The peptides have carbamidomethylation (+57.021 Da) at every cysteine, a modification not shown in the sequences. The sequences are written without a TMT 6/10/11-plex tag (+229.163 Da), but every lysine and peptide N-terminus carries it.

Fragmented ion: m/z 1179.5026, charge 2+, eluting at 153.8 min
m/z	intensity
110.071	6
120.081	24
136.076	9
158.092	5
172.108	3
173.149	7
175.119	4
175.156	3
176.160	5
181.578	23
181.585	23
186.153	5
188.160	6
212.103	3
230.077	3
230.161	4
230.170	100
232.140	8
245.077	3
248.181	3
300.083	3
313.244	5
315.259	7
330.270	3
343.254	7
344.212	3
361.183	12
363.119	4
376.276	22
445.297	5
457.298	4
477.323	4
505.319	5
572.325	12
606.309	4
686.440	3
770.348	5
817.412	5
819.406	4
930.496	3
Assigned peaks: 175.119 y1 +R | 232.140 y2 +G | 361.183 y3 +E | 770.348 y6 +FFD | 343.254 b1 +I | 457.298 b2 +N | 572.325 b3 +D | 817.412 b5 +MN | 930.496 b6 +L | 158.092 y1-NH3 | 315.259 a1 | 120.081 immonium F | 230.170 intact tag
First choice: INDMNLFNDS(+79.97)DFFDEGR, 99%
Modified residues: phosphorylation on S10; Elemental formula: C96[13C]4H146N24[15N]O37PS; Monoisotopic mass: 2356.9874 Da; Mass error: +1.4 ppm; Explained intensity: 54%; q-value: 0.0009; Source protein: SF-assemblin, putative (PF3D7_1432900, Q8ILD3); Protein positions: 26-42; Organism: Plasmodium falciparum; Observed mass: 2356.991 Da; Order not fixed by the main ion series: M4-N5, F7-D11, F12-D14

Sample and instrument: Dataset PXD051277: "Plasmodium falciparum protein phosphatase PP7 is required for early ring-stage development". The sample is from Plasmodium falciparum 3D7. Conditions of this sample: strain: 3D7 DiCre PP7-HA:loxP; material: schizonts (saponin-lysed parasite pellet); medium: RPMI 1640 with Albumax II in human erythrocytes; extract: SMOAC phosphopeptide enrichment, basic reversed-phase fractionation; tmt channels: vehicle (DMSO) vs rapamycin-induced PP7 disruption, 5 each; fraction: fraction 4. The digest was prepared with trypsin. How were the spectra acquired? On Orbitrap Eclipse, using HCD.